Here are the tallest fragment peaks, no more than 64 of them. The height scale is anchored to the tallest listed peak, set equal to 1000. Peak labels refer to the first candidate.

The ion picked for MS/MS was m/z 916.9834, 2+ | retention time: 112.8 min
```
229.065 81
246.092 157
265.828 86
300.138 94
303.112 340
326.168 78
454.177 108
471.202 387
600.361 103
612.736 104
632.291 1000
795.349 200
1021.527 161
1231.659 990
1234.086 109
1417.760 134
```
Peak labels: 229.065 b2-NH3, 246.092 b2, 303.112 b3, 632.291 y6, 795.349 y7, 1021.527 y9, 1231.659 y11, 1417.760 y13
First choice: MNGISVPIILYPDGSEK
Estimated confidence: highly likely
Modified residues: none | Molecular formula: C82H133N19O26S | Monoisotopic mass: 1831.9390 Da | Error: +7.2 ppm | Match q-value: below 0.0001 | Precursor neutral mass: 1831.952 Da

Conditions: Sampled organism(s): Mus musculus. Experimental condition: strain: LLCsr; tumor type: lung cancer; extract: membrane-enriched fraction. The proteins were cleaved with trypsin. Mass spectrometer Q Exactive, fragmentation HCD.